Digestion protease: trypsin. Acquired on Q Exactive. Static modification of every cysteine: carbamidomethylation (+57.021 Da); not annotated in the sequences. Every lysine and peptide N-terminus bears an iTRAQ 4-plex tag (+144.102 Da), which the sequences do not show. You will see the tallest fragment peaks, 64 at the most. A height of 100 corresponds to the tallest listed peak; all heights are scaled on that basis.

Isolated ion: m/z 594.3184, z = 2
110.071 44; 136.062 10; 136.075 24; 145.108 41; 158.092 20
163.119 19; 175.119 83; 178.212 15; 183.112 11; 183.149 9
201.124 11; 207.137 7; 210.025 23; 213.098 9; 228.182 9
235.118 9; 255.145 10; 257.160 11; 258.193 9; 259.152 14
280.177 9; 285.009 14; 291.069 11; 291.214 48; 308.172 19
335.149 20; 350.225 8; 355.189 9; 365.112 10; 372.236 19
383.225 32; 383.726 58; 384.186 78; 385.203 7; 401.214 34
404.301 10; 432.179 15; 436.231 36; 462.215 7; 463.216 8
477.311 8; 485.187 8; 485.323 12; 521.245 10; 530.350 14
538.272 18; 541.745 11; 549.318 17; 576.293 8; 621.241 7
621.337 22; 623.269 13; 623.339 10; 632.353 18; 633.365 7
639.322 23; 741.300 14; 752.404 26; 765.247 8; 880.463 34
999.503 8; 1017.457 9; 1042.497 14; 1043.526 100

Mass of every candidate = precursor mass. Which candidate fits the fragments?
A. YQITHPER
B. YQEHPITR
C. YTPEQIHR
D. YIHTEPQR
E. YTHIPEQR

A, namely YQITHPER. b and y ion matches: 9 for A, 5 for B, 3 for C, 4 for D and 3 for E.

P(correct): 99%
Interpreted peaks:
175.12 → y1
401.21 → y3
538.27 → y4
639.32 → y5
752.40 → y6
880.46 → y7
308.17 → b1
436.23 → b2
549.32 → b3
158.09 → y1-NH3
384.19 → y3-NH3
521.25 → y4-NH3
632.35 → b4-H2O
280.18 → a1
110.07 → immonium H
136.08 → immonium Y
145.11 → whole tag